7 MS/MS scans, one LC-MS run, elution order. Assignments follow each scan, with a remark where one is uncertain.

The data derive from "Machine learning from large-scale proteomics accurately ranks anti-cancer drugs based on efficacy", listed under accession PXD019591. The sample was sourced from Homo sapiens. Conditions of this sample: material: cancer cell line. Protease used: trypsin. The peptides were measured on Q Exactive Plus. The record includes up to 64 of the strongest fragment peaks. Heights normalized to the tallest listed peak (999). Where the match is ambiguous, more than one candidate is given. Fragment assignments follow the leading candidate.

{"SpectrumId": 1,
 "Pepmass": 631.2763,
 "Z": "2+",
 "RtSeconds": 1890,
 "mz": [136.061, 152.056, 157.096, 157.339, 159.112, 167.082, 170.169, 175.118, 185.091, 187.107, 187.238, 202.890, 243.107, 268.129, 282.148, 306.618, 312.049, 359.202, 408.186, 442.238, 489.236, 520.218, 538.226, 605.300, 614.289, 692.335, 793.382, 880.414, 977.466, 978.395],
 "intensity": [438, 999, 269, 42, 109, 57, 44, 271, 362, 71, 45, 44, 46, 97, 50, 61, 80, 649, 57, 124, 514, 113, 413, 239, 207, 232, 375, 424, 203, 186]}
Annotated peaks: 175.12 y1 +R, 359.20 y3 +PS, 978.40 y8, 538.23 y9^2 +P, 187.11 b2 +VS, 442.24 y4-H3PO4, 605.30 y5-H3PO4, 692.34 y6-H3PO4, 793.38 y7-H3PO4, 880.41 y8-H3PO4, 977.47 y9-H3PO4, 489.24 y9-H3PO4^2, 159.11 a2, 157.10 internal SP-CO, 167.08 internal SP-H2O, 185.09 internal SP
Assignment: VSPSTSYT[+79.9663]PSR (98%)
Backbone bonds with an ion: 4 of 10; Species: Homo sapiens

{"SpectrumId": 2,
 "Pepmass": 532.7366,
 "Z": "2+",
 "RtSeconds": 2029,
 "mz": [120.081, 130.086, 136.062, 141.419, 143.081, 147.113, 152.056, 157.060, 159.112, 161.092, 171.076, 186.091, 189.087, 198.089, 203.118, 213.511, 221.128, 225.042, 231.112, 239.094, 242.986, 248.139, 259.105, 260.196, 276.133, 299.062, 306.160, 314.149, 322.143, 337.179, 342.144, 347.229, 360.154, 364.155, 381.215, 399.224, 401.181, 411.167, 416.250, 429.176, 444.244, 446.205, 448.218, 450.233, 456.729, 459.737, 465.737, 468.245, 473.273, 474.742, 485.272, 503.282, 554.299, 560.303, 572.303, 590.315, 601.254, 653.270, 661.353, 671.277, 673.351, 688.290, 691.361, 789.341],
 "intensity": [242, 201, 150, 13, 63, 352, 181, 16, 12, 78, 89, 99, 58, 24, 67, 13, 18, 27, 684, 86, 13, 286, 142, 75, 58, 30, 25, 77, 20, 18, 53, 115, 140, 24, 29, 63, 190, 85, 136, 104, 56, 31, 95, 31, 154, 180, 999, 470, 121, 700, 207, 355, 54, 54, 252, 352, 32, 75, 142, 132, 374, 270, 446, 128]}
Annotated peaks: 147.11 y1 +K, 260.20 y2 +I, 347.23 y3 +S, 601.25 y5 +SS[+79.9663], 688.29 y6 +S, 789.34 y7 +T, 276.13 b2 +QF, 130.09 y1-NH3, 416.25 y4-H3PO4, 503.28 y5-H3PO4, 590.32 y6-H3PO4, 691.36 y7-H3PO4, 259.11 b2-NH3, 360.15 b3-NH3, 446.21 b4-H2O, 248.14 a2, 120.08 imm. F
Assignment: QFTSSS[+79.9663]SIK (80%); alternatively QFTSS[+79.9663]SSIK (15%)
Too few site-determining ions to place the modification firmly.
Species: Homo sapiens

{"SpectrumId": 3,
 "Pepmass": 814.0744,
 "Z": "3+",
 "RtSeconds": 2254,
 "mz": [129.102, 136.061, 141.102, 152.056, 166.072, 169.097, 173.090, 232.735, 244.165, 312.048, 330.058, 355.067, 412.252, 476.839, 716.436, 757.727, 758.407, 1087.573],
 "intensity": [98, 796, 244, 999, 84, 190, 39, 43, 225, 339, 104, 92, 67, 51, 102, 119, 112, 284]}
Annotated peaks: 244.17 y2 +PK, 412.25 y4 +PA, 169.10 b2 +AP, 129.10 y1-H2O, 1087.57 y22-H3PO4^2, 141.10 a2
Assignment: APPTLQAETATKPQATSAPS[+79.9663]PAPK (40%); alternatively APPTLQAETATKPQATS[+79.9663]APSPAPK (10%)
Too few site-determining ions to place the modification firmly.

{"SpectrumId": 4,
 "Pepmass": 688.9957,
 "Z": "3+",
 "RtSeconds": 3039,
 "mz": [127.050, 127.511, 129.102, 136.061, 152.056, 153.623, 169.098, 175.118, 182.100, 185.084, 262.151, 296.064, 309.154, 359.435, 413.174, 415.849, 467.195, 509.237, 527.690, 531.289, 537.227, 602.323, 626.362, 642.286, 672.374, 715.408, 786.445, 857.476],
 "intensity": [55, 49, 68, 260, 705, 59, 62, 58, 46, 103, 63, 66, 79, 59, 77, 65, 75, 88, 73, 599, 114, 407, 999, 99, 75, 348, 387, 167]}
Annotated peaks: 175.12 y1 +R, 531.29 y5, 602.32 y6 +A, 715.41 y7 +L, 786.45 y8 +A, 857.48 y9 +A, 296.06 b3 +S[+79.9663]GA, 127.05 b2-H3PO4, 413.17 b6-H3PO4, 642.29 b9-H3PO4, 169.10 internal AP
Assignment: S[+79.9663]GASGASAAPAASAAAALAPSATR (55%); alternatively SGAS[+79.9663]GASAAPAASAAAALAPSATR (15%); alternatively SGASGASAAPAAS[+79.9663]AAAALAPSATR (15%); alternatively SGASGAS[+79.9663]AAPAASAAAALAPSATR (10%)
Too few site-determining ions to place the modification firmly.
Species: Homo sapiens

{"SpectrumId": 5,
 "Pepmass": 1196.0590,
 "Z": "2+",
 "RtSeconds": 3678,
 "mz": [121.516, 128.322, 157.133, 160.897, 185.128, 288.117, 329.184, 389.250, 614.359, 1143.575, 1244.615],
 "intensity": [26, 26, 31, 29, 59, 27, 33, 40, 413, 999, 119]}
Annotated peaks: 389.25 y3 +LTR, 614.36 y5 +PQ, 185.13 b2 +AI, 1143.58 y10-H3PO4, 1244.62 y11-H3PO4, 157.13 a2
Assignment: AILGSYDSELTPAEYS[+79.9663]PQLTR (90%)
Backbone bonds with an ion: 3 of 20; Species: Homo sapiens

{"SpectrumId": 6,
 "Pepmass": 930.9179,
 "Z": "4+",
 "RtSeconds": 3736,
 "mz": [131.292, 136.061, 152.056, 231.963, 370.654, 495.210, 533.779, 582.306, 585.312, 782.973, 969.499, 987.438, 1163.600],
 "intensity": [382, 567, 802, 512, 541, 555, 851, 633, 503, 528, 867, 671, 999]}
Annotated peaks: none
Assignment: unknown

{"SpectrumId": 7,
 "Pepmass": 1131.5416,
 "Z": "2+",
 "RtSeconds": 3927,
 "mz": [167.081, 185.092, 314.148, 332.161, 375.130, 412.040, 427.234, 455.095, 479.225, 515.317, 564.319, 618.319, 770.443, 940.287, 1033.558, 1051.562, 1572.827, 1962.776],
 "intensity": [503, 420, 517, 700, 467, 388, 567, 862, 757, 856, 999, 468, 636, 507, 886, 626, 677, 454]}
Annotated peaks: 515.32 y5, 770.44 y8 +PSA, 1051.56 y11 +PPS, 1033.56 y11-H2O, 427.23 b4-H2O, 314.15 internal PSF-H2O, 332.16 internal PSF, 479.23 internal PSFF
Assignment: IPSFFPS[+79.9663]PEEPPSPSAPSIAK (30%); alternatively IPSFFPSPEEPPS[+79.9663]PSAPSIAK (15%); alternatively IPS[+79.9663]FFPSPEEPPSPSAPSIAK (15%)
Too few site-determining ions to place the modification firmly.